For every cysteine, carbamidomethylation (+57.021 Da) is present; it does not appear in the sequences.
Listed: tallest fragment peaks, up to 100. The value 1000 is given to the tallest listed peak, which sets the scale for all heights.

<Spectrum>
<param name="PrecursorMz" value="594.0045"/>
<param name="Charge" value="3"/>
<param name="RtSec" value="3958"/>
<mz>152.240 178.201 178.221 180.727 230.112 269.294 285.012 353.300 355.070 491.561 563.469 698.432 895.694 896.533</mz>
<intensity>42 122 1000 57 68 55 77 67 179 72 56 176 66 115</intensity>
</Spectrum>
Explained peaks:
230.112  b2
698.432  y5
896.533  y7
Top candidate: TQVELLEAPTPALK(gg)R - 0.60 or none of these - 0.40

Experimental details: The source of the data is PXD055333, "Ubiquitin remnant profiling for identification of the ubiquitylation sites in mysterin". The specimen is from Homo sapiens. Peptides were generated by digestion with trypsin. MS instrument: Orbitrap Fusion Lumos | fragmentation: HCD.